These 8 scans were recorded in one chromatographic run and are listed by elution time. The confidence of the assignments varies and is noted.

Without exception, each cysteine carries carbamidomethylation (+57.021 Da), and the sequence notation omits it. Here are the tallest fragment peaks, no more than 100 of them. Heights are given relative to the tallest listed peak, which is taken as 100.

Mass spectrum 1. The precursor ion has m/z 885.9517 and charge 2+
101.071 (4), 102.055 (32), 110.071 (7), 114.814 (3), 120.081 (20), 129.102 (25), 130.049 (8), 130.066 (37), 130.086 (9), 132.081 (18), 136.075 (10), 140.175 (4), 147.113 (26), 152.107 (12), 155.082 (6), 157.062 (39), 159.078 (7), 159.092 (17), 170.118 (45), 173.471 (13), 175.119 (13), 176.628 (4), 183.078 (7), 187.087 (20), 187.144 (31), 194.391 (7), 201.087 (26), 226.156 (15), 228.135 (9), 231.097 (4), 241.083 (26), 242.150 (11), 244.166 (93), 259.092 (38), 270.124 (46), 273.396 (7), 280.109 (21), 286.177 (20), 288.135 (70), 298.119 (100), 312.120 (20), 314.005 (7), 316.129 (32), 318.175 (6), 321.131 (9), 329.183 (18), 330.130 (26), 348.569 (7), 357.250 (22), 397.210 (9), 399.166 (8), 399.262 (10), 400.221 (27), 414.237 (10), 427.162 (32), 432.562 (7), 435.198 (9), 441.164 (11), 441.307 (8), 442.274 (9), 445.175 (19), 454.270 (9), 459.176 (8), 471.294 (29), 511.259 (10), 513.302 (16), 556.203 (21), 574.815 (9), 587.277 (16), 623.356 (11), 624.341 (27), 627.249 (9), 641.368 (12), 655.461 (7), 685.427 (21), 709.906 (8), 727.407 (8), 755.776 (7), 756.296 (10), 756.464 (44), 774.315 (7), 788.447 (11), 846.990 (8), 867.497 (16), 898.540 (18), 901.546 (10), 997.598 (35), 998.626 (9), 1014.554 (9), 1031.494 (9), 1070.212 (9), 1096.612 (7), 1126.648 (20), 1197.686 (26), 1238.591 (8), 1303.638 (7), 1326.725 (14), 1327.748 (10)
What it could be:
#1 EWEEAELQAK[hydroxyisobutyryl]NLPK (prob. 0.90)
Peak assignments:
101.071: imm(Q)
102.055: a1
129.102: y1-H2O
130.086: y1-NH3
147.113: y1
159.092: imm(W)
183.078: internal EA-H2O
201.087: internal EA
226.156: y2-H2O
228.135: internal NL
231.097: internal EE-CO
241.083: internal EE-H2O
242.150: internal LQ
244.166: y2
259.092: internal EE
286.177: internal AK[hydroxyisobutyryl]
288.135: a2
298.119: b2-H2O
312.120: internal EEA-H2O
316.129: b2
329.183: internal K[hydroxyisobutyryl]N
330.130: internal EEA
357.250: y3
400.221: internal AK[hydroxyisobutyryl]N
414.237: internal QAK[hydroxyisobutyryl]
427.162: b3-H2O
445.175: b3
454.270: y4-NH3
459.176: internal EEAE
471.294: y4
513.302: internal AK[hydroxyisobutyryl]NL
556.203: b4-H2O
627.249: b5-H2O
685.427: y5
756.464: y6
867.497: y7-NH3
997.598: y8
1126.648: y9
1197.686: y10
1326.725: y11

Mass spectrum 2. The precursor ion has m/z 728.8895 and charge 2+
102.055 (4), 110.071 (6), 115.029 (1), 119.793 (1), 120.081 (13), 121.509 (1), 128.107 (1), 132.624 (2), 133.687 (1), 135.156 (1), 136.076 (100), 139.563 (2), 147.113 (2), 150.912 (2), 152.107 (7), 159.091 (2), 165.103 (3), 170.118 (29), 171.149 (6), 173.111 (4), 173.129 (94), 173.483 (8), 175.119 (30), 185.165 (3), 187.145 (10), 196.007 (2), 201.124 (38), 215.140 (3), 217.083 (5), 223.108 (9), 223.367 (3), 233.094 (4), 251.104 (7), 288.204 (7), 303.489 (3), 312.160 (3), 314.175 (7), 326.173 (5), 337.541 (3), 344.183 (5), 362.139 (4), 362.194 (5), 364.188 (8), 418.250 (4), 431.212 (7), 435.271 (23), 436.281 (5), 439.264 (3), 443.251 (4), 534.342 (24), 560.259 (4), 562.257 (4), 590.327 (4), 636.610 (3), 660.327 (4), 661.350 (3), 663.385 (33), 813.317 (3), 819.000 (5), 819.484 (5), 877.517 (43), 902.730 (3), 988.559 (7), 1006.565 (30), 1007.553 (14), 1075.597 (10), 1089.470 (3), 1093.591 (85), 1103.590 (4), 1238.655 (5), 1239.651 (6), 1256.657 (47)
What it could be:
#1 SLYSEK[hydroxyisobutyryl]EVFIR (prob. 0.90)
Peak assignments:
102.055: imm(E)
120.081: imm(F)
136.076: imm(Y)
173.129: a2
175.119: y1
201.124: b2
217.083: internal SE
223.108: internal YS-CO
233.094: internal YS-H2O
251.104: internal YS
288.204: y2
326.173: internal EK[hydroxyisobutyryl]-H2O
344.183: internal EK[hydroxyisobutyryl]
364.188: b3
418.250: y3-NH3
431.212: internal SEK[hydroxyisobutyryl]
435.271: y3
439.264: y6++
443.251: internal K[hydroxyisobutyryl]EV
534.342: y4
560.259: internal SEK[hydroxyisobutyryl]E
562.257: b5-H2O
663.385: y5
877.517: y6
1006.565: y7
1093.591: y8
1238.655: y9-H2O
1239.651: y9-H2O 13C
1256.657: y9

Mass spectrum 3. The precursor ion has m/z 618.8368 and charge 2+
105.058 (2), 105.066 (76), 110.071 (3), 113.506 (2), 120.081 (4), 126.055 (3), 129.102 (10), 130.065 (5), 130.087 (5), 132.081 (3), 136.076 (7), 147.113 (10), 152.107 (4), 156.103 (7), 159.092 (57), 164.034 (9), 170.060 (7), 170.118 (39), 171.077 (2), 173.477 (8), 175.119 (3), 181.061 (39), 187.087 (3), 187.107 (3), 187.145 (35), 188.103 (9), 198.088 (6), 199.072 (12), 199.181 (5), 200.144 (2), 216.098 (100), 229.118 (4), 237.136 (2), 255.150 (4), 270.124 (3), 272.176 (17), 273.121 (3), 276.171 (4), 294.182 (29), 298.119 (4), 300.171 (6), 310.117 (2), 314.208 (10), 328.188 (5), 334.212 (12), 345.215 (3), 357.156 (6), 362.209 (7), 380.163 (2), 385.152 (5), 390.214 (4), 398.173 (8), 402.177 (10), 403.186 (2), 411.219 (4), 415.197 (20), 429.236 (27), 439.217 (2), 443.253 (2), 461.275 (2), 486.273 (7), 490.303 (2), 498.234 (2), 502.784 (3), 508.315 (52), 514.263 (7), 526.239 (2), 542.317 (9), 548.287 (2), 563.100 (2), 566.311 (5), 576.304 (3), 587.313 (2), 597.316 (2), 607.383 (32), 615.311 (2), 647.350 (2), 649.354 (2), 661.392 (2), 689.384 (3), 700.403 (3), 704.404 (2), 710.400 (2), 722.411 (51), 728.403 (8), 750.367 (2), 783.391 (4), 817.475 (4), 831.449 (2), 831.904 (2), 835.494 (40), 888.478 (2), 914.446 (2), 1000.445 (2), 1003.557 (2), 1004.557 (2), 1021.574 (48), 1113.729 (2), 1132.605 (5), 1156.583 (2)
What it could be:
#1 SQWLDVK[hydroxyisobutyryl]FK (prob. 0.90)
Peak assignments:
120.081: imm(F)
129.102: y1-H2O
130.087: y1-NH3
147.113: y1
159.092: imm(W)
188.103: a2
198.088: b2-H2O
199.072: b2-NH3
216.098: b2
229.118: internal LD
272.176: internal WL-CO
276.171: y2-H2O
294.182: y2
300.171: internal WL
314.208: internal VK[hydroxyisobutyryl]
328.188: internal LDV
334.212: internal K[hydroxyisobutyryl]F-CO
362.209: internal K[hydroxyisobutyryl]F
385.152: b3-NH3
402.177: b3
415.197: internal WLD
429.236: internal DVK[hydroxyisobutyryl]
461.275: internal VK[hydroxyisobutyryl]F
490.303: y3-H2O
498.234: b4-NH3
508.315: y3
542.317: internal LDVK[hydroxyisobutyryl]
566.311: y8-H2O++
576.304: internal DVK[hydroxyisobutyryl]F
607.383: y4
704.404: y5-H2O
722.411: y5
835.494: y6
1003.557: y7-H2O
1004.557: y7-NH3
1021.574: y7
1132.605: y8-NH3

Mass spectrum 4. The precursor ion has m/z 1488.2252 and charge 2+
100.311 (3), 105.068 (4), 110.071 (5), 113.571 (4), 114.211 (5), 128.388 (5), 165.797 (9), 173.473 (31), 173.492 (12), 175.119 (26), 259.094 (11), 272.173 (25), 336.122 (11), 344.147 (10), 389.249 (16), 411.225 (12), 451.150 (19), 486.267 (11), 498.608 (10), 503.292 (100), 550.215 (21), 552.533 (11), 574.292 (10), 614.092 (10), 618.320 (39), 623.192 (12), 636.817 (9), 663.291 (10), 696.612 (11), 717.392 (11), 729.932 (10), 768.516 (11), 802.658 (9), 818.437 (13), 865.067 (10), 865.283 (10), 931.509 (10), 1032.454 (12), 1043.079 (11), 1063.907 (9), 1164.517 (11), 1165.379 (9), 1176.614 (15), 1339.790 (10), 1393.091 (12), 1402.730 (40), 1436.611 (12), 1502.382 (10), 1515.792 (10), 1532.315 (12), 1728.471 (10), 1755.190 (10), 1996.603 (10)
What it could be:
#1 LIDDYGVEEEPAELPEGTSLTVDNK[hydroxyisobutyryl]R (prob. 0.40)
Peak assignments:
175.119: y1
344.147: internal IDD
389.249: y2
411.225: internal PAEL
486.267: y3-NH3
503.292: y3
618.320: y4
717.392: y5
818.437: y6
931.509: y7
1176.614: y10
1402.730: y12
1515.792: y13

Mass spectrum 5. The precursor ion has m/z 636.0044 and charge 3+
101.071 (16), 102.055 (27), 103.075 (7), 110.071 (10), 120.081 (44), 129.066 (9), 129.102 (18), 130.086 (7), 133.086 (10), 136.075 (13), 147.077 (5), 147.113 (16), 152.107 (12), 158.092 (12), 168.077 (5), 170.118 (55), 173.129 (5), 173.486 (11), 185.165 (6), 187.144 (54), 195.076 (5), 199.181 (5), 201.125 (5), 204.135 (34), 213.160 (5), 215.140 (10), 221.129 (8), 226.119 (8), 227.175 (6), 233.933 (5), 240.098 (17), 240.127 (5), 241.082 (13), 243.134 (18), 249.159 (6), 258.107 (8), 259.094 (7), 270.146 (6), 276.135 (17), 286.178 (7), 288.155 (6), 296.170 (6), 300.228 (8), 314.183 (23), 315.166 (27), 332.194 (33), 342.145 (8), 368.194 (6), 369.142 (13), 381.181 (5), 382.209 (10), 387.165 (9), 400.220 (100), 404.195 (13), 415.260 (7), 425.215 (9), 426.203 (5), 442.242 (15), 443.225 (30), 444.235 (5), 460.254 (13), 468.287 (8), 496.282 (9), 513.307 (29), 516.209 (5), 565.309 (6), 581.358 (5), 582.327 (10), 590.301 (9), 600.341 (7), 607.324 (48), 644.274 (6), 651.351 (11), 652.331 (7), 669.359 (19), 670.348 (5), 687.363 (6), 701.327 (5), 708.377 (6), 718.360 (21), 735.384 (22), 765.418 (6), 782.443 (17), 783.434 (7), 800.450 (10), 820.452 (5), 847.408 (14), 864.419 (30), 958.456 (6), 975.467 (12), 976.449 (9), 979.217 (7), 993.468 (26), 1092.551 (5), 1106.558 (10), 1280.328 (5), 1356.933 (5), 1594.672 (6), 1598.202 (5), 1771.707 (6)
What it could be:
#1 NAK[hydroxyisobutyryl]ISSLLEEQFQQGK (prob. 0.90)
Peak assignments:
101.071: imm(Q)
102.055: imm(E)
120.081: imm(F)
129.102: y1-H2O
130.086: y1-NH3
147.113: y1
158.092: a2
168.077: b2-H2O
173.129: internal IS-CO
199.181: internal LL-CO
201.125: internal IS
204.135: y2
215.140: internal LE-CO
227.175: internal LL
240.098: internal EQ-H2O
241.082: internal EE-H2O
243.134: internal LE
258.107: internal EQ
259.094: internal EE
270.146: internal ISS-H2O
276.135: internal QF
286.178: internal AK[hydroxyisobutyryl]
288.155: internal ISS
314.183: y3-H2O
315.166: y3-NH3
332.194: y3
368.194: y6++
382.209: b3-H2O
400.220: b3
404.195: internal QFQ
415.260: internal K[hydroxyisobutyryl]IS
442.242: y4-H2O
443.225: y4-NH3
460.254: y4
496.282: b4-NH3
513.307: b4
582.327: b5-H2O
590.301: y5-NH3
600.341: b5
607.324: y5
669.359: b6-H2O
670.348: b6-NH3
687.363: b6
718.360: y6-NH3
735.384: y6
782.443: b7-H2O
783.434: b7-NH3
800.450: b7
847.408: y7-NH3
864.419: y7
975.467: y8-H2O
976.449: y8-NH3
993.468: y8
1106.558: y9

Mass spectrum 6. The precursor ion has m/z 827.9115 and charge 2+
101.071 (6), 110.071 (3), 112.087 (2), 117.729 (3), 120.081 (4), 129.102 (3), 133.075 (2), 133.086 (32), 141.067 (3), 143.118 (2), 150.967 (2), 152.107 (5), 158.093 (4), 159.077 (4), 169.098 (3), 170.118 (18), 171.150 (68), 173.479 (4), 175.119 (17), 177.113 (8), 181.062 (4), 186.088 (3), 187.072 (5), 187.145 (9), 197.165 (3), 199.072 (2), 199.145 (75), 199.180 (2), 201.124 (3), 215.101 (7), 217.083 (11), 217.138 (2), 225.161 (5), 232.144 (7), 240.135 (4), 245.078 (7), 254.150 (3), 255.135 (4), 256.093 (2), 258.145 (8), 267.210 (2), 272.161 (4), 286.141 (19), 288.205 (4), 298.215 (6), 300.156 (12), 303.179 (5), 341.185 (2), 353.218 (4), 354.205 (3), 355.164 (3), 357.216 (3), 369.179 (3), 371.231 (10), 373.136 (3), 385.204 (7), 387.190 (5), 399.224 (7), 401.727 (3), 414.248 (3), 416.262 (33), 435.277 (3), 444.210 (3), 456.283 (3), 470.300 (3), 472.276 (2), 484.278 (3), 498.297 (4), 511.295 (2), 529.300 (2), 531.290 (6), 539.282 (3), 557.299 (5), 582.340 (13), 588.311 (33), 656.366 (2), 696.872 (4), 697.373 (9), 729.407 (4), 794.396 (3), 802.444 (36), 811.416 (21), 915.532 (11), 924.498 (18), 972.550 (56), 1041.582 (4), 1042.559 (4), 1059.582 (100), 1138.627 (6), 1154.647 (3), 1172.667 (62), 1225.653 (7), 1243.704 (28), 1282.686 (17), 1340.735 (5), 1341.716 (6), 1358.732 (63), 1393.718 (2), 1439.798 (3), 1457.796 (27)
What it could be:
#1 DEQGSK[hydroxyisobutyryl]INDFFLR (prob. 0.40)
Peak assignments:
101.071: imm(Q)
112.087: imm(R-NH3)
120.081: imm(F)
158.093: y1-NH3
175.119: y1
217.083: a2
245.078: b2
288.205: y2
373.136: b3
435.277: y3
582.340: y4
696.872: y11-H2O++
697.373: y5
794.396: y6-NH3
811.416: y6
924.498: y7
1138.627: y8
1225.653: y9
1282.686: y10
1393.718: y11-NH3

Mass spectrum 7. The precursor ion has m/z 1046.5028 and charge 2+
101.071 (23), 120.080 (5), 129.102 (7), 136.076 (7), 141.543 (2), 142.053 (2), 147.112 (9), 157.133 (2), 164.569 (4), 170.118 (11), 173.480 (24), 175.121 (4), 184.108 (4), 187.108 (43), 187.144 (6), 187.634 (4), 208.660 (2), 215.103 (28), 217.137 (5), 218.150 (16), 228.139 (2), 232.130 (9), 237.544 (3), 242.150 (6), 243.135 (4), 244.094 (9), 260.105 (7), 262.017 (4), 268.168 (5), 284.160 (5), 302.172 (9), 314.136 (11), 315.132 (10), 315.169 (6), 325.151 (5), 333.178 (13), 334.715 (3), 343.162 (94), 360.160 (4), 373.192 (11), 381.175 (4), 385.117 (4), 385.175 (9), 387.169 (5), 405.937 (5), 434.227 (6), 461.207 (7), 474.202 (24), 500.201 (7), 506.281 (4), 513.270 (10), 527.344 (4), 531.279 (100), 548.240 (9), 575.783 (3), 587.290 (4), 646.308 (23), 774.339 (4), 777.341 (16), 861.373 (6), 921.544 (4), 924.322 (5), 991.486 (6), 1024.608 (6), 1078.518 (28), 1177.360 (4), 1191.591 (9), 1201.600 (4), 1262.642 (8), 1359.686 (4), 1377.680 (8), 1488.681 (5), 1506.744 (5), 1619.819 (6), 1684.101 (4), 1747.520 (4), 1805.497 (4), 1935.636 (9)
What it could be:
#1 DVQMLQDAISK[hydroxyisobutyryl]MDPTDAK (prob. 0.90)
Peak assignments:
101.071: imm(Q)
129.102: y1-H2O
147.112: y1
187.108: a2
215.103: b2
218.150: y2
242.150: internal LQ
244.094: internal QD
260.105: internal QM
284.160: internal SK[hydroxyisobutyryl]-H2O
302.172: internal SK[hydroxyisobutyryl]
314.136: internal DPT
315.132: internal QDA
315.169: a3
325.151: b3-H2O
333.178: y3
343.162: b3
373.192: internal QML
385.175: internal PTDA
434.227: y4
461.207: internal K[hydroxyisobutyryl]MD
474.202: b4
513.270: y5-H2O
531.279: y5
548.240: internal SK[hydroxyisobutyryl]MD
587.290: b5
646.308: y6
777.341: y7
991.486: y8
1078.518: y9
1191.591: y10
1262.642: y11
1377.680: y12
1488.681: y13-NH3

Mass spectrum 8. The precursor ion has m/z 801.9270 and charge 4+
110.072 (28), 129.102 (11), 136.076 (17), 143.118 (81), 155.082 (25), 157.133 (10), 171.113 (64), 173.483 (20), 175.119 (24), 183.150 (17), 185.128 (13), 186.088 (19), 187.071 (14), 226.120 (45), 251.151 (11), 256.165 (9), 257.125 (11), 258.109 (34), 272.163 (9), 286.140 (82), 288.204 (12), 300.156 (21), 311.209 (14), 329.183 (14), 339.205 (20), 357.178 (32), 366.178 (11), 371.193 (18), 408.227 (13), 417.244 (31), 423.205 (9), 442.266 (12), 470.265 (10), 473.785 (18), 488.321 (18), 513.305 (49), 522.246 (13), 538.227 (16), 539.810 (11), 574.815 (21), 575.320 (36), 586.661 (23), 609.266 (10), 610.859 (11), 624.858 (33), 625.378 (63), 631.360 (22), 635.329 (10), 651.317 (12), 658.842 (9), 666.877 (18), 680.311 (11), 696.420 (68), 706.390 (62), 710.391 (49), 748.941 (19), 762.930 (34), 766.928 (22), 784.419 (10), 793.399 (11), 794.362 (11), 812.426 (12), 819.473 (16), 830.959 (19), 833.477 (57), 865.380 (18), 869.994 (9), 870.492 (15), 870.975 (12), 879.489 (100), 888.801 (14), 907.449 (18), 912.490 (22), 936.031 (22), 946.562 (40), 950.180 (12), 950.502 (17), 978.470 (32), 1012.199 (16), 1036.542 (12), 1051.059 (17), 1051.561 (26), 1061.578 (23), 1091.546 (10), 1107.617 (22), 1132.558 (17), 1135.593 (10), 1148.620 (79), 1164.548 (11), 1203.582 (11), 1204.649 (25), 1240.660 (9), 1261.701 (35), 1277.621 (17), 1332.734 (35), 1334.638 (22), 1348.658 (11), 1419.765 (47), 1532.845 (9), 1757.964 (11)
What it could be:
#1 VADALANAAGHLDDLPGALSALSDLHAHK[Lactyl]LR (prob. 0.90)
Peak assignments:
110.072: imm(H)
143.118: a2
155.082: internal PG
157.133: internal AL-CO
171.113: b2
175.119: y1
185.128: internal AL
186.088: internal AN
187.071: internal AD
226.120: internal PGA
251.151: internal HL
256.165: internal ALA
257.125: internal ANA
258.109: internal ADA
272.163: internal ALS
286.140: b3
288.204: y2
300.156: internal DAL
329.183: a4
339.205: internal LPGA
357.178: b4
366.178: internal HLD
371.193: internal ADAL
417.244: y6++
442.266: a5
470.265: b5
473.785: y7++
488.321: y3
574.815: y9++
586.661: y16+++
625.378: y4
631.360: y10++
666.877: y11++
696.420: y5
710.391: y12++
766.928: y13++
784.419: y21+++
830.959: y15++
833.477: y6
870.492: y16-H2O++
870.975: y16-NH3++
879.489: y16++
888.801: y25+++
912.490: y26+++
936.031: y17++
946.562: y7
950.180: y27+++
1012.199: y29+++
1051.059: y19++
1051.561: y19++ 13C
1061.578: y8
1107.617: y20++
1148.620: y9
1204.649: y22++
1261.701: y10
1332.734: y11
1334.638: b14
1419.765: y12
1532.845: y13
1757.964: y16

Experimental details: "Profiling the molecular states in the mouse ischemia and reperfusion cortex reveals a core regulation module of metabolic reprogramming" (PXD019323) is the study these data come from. Source species: Mus musculus. Digest: trypsin. Note that the data were acquired on Q Exactive Plus with HCD fragmentation.